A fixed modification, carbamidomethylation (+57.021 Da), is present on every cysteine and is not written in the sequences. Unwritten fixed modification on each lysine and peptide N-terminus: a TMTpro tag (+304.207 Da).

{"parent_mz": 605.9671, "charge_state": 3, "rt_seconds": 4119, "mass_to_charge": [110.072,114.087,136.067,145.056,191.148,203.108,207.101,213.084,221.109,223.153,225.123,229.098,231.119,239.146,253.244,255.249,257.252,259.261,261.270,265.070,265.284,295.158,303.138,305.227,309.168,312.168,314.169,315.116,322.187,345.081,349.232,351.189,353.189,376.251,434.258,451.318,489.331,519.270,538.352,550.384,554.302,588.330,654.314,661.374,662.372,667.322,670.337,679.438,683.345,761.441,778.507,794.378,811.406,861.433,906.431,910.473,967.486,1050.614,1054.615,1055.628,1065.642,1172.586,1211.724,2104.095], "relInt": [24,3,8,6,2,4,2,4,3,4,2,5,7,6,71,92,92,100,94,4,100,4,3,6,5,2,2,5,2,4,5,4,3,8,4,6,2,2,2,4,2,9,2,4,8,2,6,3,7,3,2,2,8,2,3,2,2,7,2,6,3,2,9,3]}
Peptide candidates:
1) APDTCGVQELEHR, 0.90
Modifications: only the fixed ones; Chemical formula: C69[13C]7H123N21[15N]2O26S; Calculated monoisotopic mass: 1814.8906 Da; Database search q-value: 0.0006; Observed mass: 1814.879 Da
Fragment matches: 554.302 (y(4)) | 683.345 (y(5) +E) | 811.406 (y(6) +Q) | 910.473 (y(7) +V) | 967.486 (y(8) +G) | 376.251 (b(1) +A) | 588.330 (b(3) +PD) | 906.431 (b(6) +TCG) | 794.378 (y(6)-17) | 110.072 (imm(H))

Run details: The sample comes from Cricetulus griseus. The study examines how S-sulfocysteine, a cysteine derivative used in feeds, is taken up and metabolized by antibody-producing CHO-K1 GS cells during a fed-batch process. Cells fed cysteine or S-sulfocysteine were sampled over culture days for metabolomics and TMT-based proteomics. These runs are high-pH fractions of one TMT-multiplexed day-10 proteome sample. Digestion enzyme: trypsin. The instrument in this experiment was timsTOF Pro.